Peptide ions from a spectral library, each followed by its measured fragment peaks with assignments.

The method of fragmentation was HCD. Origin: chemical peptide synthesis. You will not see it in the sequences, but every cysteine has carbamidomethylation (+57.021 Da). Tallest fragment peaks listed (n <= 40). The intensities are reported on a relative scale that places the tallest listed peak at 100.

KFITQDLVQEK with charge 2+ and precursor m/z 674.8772
[120.081,9] = F immonium
[129.102,100] = y1-H2O
[130.087,10] = y1-NH3
[147.113,12] = y1
[197.165,9]
[228.135,5] = internal-VQ
[229.118,6] = internal-DL
[230.113,10] = internal-TQ
[231.149,15]
[233.165,9]
[240.098,5] = internal-QE-H2O
[240.134,6]
[244.093,6] = internal-QD
[258.108,8] = internal-QE
[258.145,14] = y2-H2O
[259.143,9] = b2-NH3
[276.160,10]
[328.187,7] = internal-DLV
[345.140,26] = internal-TQD
[357.177,12] = internal-QDL
[361.261,6] = a3
[371.244,15] = b3-H2O
[386.203,24] = y3-H2O
[387.187,34] = y3-NH3
[389.255,11] = b3
[404.214,20] = y3
[430.229,5] = y7++
[458.224,23] = internal-ITQD
[503.282,19] = y4
[557.294,9]
[605.292,6]
[616.367,12] = y5
[731.392,11] = y6
[733.388,12] = b6
[846.473,10] = b7
[859.453,6] = y7
[945.540,6] = b8
[960.500,22] = y8
[1073.587,14]
[1220.655,7] = y10
Est. probability: 99%

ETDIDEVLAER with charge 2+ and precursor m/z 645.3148
[140.071,22]
[158.081,11]
[167.082,4]
[175.119,46] = y1
[185.092,21]
[195.077,46]
[201.090,6]
[201.123,33] = internal-DI-CO
[203.103,16] = a2
[213.087,17] = b2-H2O
[217.082,8] = internal-TD
[229.118,14] = internal-DI
[231.098,7] = b2
[245.077,22] = internal-DE
[269.125,6]
[282.109,7]
[287.135,8] = y2-NH3
[304.162,11] = y2
[310.103,19]
[328.114,26] = b3-H2O
[340.161,5]
[344.145,27] = internal-DID
[346.125,14] = b3
[358.169,16] = y3-NH3
[375.199,32] = y3
[395.189,4]
[413.202,21]
[441.198,9] = b4-H2O
[457.229,7] = internal-IDEV
[471.256,7] = y4-NH3
[473.189,6] = internal-DIDE
[488.283,50] = y4
[556.225,6] = b5-H2O
[587.352,42] = y5
[698.384,11] = y6-H2O
[716.395,53] = y6
[813.410,5] = y7-H2O
[831.422,100] = y7
[944.506,19] = y8
[1059.533,24] = y9
Est. probability: 99%